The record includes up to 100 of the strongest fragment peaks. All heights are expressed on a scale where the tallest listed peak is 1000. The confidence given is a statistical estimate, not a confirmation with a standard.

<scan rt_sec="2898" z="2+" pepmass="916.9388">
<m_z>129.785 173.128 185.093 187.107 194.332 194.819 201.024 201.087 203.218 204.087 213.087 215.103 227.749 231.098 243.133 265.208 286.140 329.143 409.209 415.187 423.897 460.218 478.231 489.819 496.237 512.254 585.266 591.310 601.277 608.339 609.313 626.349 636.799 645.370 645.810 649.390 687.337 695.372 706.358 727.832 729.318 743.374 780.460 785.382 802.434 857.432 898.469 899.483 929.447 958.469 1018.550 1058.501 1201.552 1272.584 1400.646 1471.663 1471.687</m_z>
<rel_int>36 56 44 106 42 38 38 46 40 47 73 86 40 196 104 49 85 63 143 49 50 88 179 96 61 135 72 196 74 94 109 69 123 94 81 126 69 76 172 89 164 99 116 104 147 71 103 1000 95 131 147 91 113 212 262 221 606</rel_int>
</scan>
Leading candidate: DVAEQWKTNEAQAIET, probability 0.99
Modified residues: none; Error: +2.3 ppm; Intensity explained: 34%; Protein: Ubiquitin-conjugating enzyme E2 N (UBE2N, P61088); Measured neutral mass: 1831.863 Da; Residues the ladder does not order: D1-V2, K7-T8, N9-E10, I14-T16
Fragment annotation: a2 = 187.107, b2 = 215.103, y2-H2O = 231.098, b3 = 286.140, AEQ internal = 329.143, b4 = 415.187, b10++ = 601.277, b11++ = 636.799, y11++ = 645.810, b13-NH3++ = 727.832, b6 = 729.318, b8 = 958.469, b10 = 1201.552, b11 = 1272.584, b12 = 1400.646, b13 = 1471.687

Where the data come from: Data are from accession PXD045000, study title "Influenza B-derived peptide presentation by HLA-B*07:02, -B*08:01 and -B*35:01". organism=Homo sapiens. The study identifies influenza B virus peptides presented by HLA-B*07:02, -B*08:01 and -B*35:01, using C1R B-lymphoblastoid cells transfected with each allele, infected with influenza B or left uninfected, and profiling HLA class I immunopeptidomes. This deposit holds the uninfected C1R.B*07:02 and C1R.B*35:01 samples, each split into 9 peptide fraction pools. No protease digestion was performed before the peptides were measured. Data acquired on Q Exactive.